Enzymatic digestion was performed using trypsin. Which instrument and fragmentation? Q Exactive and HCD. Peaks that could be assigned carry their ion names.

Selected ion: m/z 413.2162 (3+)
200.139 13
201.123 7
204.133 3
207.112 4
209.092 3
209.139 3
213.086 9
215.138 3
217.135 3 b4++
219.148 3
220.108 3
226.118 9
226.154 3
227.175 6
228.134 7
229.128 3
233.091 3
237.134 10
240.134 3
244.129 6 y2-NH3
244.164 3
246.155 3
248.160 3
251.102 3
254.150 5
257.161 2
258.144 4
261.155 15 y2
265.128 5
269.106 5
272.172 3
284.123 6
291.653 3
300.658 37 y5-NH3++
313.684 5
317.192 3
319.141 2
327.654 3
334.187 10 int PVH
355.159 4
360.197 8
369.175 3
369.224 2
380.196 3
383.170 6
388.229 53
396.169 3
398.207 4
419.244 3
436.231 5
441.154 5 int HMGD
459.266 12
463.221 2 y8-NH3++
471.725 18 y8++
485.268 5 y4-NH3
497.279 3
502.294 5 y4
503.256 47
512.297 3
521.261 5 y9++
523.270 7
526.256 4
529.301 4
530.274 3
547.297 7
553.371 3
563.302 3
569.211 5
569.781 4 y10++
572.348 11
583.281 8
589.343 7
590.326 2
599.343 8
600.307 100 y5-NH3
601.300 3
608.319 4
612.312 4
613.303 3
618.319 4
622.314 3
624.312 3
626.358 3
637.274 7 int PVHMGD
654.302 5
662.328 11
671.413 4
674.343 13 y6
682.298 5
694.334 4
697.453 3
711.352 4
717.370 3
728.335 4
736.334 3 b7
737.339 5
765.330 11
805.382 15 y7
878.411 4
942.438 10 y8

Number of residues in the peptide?
Residues: 11.

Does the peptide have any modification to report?
The answer is no.

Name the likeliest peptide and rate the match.
VPVHMGDQINK [99%]

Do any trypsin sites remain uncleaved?
No missed sites.

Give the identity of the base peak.
The peak at m/z 600.307 is y5-NH3: the last 5 residues (DQINK), charge 1+ after loss of ammonia.